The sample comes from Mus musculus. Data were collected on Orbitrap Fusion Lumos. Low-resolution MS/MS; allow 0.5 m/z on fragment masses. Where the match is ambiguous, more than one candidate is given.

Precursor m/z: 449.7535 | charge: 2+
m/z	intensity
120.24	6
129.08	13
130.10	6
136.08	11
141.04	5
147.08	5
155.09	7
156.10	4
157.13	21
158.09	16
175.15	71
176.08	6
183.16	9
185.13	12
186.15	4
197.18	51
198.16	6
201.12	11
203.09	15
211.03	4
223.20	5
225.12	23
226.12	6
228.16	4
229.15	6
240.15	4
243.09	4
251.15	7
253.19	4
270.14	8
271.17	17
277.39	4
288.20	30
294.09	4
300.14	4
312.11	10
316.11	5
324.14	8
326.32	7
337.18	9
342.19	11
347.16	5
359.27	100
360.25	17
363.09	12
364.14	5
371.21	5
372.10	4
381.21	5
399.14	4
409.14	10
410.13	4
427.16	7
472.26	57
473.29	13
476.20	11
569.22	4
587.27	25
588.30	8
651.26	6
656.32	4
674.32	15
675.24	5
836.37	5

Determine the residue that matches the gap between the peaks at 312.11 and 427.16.
Difference 115.05, in line with aspartate (D) (residue mass 115.03).

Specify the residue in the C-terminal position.
R = arginine.

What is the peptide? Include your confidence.
[-18.0106]-ELSDIALR (very high, 99%)

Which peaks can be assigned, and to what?
359.27,y3
175.15,y1
472.26,y4
197.18,a2
288.20,y2
587.27,y5
225.12,b2
157.13,y1-H2O
271.17,y2-NH3
360.25,y3+i
674.32,y6
473.29,y4+i
342.19,y3-NH3
312.11,b3
409.14,b4-H2O
588.30,y5+i
270.14,y2-H2O
427.16,b4
675.24,y6+i
294.09,b3-H2O
656.32,y6-H2O
399.14,a4

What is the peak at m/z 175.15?
What appears at m/z 175.15 is y1, namely the last residue (R), charge 1+.

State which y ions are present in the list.
y1, y2, y3, y4, y5 and y6.

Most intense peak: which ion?
The identity of the m/z 359.27 peak is y3: the last 3 residues (ALR), charge 1+.